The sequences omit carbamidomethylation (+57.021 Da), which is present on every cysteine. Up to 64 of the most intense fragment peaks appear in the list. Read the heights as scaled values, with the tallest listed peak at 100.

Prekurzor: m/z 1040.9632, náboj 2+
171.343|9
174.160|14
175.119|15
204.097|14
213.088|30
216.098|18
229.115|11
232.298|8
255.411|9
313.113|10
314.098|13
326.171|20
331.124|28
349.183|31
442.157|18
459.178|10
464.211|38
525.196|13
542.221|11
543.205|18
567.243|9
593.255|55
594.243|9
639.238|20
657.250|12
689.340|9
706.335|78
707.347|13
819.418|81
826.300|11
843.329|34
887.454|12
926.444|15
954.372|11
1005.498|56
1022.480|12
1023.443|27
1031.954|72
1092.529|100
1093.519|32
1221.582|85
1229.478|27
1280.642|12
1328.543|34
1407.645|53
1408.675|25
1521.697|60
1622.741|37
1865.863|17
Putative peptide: QSDQTNWESWLLEDSSR
Assignment confidence: 99%
Elemental formula: C88H129N25O34 | Calculated mass: 2079.9134 Da | Intensity explained: 69% | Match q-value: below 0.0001 | Measured neutral mass: 2079.912 Da
Marked peaks:
171.343|9 <unknown>
174.160|14 <unknown>
175.119|15 <y(1)>
204.097|14 <unknown>
213.088|30 <unknown>
216.098|18 <b(2)>
229.115|11 <unknown>
232.298|8 <unknown>
255.411|9 <unknown>
313.113|10 <b(3)-H2O>
314.098|13 <b(3)-NH3>
326.171|20 <unknown>
331.124|28 <b(3)>
349.183|31 <y(3)>
442.157|18 <b(4)-NH3>
459.178|10 <b(4)>
464.211|38 <y(4)>
525.196|13 <unknown>
542.221|11 <b(5)-H2O>
543.205|18 <b(5)-NH3>
567.243|9 <unknown>
593.255|55 <y(5)>
594.243|9 <unknown>
639.238|20 <unknown>
657.250|12 <b(6)-NH3>
689.340|9 <unknown>
706.335|78 <y(6)>
707.347|13 <unknown>
819.418|81 <y(7)>
826.300|11 <unknown>
843.329|34 <b(7)-NH3>
887.454|12 <unknown>
926.444|15 <unknown>
954.372|11 <unknown>
1005.498|56 <y(8)>
1022.480|12 <unknown>
1023.443|27 <unknown>
1031.954|72 <p-H2O²⁺>
1092.529|100 <y(9)>
1093.519|32 <unknown>
1221.582|85 <y(10)>
1229.478|27 <unknown>
1280.642|12 <unknown>
1328.543|34 <unknown>
1407.645|53 <y(11)>
1408.675|25 <unknown>
1521.697|60 <y(12)>
1622.741|37 <y(13)>
1865.863|17 <unknown>

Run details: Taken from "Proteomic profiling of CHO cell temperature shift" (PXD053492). Sample species: Cricetulus griseus. Recorded for this sample: strain: CHO-K1 (monoclonal antibody producing); material: cells; medium: SFM-II; treatment: 37 °C (no shift). Proteins were proteolysed with trypsin. MS/MS on Orbitrap Eclipse, fragmentation by HCD.